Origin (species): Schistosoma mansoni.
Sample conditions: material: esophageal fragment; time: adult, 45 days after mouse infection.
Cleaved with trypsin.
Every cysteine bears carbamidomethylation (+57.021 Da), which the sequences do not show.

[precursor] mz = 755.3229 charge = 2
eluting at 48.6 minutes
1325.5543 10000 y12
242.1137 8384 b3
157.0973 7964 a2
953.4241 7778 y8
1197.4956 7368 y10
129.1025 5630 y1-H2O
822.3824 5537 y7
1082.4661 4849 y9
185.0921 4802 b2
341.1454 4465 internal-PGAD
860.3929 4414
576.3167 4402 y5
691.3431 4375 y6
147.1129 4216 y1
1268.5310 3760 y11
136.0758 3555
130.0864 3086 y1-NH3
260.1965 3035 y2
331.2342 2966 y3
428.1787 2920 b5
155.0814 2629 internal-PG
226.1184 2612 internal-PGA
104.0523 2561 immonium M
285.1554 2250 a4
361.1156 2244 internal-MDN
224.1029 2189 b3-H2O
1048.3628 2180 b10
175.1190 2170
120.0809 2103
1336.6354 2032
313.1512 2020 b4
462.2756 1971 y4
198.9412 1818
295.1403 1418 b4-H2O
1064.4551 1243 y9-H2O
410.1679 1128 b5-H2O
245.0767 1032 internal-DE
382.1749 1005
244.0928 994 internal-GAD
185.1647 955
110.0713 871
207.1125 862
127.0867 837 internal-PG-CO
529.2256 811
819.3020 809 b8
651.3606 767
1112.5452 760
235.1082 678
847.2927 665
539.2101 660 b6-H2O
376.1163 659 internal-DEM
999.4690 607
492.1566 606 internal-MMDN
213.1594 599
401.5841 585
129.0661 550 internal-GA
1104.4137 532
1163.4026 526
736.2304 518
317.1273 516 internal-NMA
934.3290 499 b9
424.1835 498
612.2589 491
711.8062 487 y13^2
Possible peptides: {"SPGADEMMDNMALK": "almost certain"}
Formula: C60H100N16O23S3; Precursor error: +0.2 ppm; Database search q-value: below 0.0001; From protein: Uncharacterized protein (C4Q310); Residues: 188-201; Taxon: Schistosoma mansoni; Observed mass: 1508.631 Da
Likely co-fragmented peptide: SFFLRPGECLER, 2+, precursor 755.88. Ions: y1 175.1190, b2 235.1082, b3 382.1749, b5 651.3606, y7 860.3929, b11 1336.6354